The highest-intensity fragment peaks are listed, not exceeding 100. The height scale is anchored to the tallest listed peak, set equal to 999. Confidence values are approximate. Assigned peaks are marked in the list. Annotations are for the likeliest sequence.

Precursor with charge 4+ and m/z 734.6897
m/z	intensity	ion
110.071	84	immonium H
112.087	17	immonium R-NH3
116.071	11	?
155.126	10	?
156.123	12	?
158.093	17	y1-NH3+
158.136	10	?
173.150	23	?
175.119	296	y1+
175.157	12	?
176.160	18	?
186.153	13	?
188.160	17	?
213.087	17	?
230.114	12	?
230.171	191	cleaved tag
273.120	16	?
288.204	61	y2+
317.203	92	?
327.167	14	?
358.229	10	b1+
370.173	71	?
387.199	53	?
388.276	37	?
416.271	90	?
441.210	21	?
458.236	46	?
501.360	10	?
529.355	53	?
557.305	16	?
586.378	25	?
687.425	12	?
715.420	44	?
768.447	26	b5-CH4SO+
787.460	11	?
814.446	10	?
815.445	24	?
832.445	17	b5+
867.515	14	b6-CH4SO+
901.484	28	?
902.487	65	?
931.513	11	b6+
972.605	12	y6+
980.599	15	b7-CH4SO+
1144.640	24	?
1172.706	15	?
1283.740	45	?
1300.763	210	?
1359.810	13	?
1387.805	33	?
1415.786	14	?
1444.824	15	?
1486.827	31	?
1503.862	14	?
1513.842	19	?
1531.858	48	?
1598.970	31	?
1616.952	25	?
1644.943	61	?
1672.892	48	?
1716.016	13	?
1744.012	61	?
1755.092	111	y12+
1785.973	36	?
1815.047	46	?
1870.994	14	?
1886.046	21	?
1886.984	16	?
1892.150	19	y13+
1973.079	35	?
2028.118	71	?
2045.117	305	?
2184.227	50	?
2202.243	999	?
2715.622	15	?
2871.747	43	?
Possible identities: {"(tmt)-QM(ox)VIDVLHPGK(tmt)ATVPK(tmt)TEIR": 0.90}
Modifications: a TMT 6/10/11-plex tag on the N-terminus, oxidation on M2, a TMT 6/10/11-plex tag on K11 and a TMT 6/10/11-plex tag on K16
Formula: C123[13C]12H230N31[15N]3O35S
Monoisotopic mass: 2934.7297 Da
Protein match: Small ribosomal subunit protein eS24 (RPS24, P62847)
Taxon: Homo sapiens

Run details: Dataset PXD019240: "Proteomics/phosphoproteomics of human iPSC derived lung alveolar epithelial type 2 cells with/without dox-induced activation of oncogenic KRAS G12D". The specimen is from Homo sapiens. Sample conditions: strain: iPSC line with NKX2-1 GFP and SFTPC tdTomato reporters; material: iPSC-derived alveolar epithelial type 2 cells; genotype: doxycycline-inducible KRAS G12D in AAVS1; extract: whole proteome; tmt mix: doxycycline vs vehicle. Proteins were cut into peptides with trypsin. Tandem mass spectra were obtained on Q Exactive HF-X. Where isotope peaks gave a fragment's charge, it was converted to its singly charged m/z.